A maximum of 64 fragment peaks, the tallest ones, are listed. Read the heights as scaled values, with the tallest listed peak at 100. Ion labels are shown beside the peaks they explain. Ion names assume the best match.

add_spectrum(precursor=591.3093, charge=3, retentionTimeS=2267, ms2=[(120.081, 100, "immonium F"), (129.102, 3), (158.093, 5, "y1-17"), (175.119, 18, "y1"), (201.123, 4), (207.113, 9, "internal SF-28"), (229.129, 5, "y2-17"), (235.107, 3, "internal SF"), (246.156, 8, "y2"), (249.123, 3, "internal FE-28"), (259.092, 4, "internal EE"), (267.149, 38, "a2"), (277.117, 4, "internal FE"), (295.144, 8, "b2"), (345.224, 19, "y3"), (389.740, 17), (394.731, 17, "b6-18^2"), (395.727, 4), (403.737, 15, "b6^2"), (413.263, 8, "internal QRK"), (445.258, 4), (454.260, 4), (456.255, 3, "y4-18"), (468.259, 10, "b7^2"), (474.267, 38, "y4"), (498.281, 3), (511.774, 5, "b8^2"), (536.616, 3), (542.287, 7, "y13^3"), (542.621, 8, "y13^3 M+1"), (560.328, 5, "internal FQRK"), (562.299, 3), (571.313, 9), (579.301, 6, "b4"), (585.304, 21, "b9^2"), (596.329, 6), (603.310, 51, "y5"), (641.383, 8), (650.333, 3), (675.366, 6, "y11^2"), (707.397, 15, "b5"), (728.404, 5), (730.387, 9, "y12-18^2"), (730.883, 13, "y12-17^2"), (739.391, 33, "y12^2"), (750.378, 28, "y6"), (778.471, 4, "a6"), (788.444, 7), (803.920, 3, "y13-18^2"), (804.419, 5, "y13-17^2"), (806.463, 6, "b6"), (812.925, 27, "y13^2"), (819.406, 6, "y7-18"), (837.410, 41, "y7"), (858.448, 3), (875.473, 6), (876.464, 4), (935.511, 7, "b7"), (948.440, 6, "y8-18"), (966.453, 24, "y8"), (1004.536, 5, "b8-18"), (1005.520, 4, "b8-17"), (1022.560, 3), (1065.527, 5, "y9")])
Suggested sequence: FFQRKVESFEEVAR
Certainty: 99%
Formula: C81H122N22O23; Calculated mass: 1770.9053 Da; Mass error: +0.4 ppm; Cleavages seen: 13 of 13; Taxon: Homo sapiens; Order taken from the database: none

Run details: The sample material stems from Homo sapiens. Cleavage enzyme: trypsin. Ions fragmented via HCD.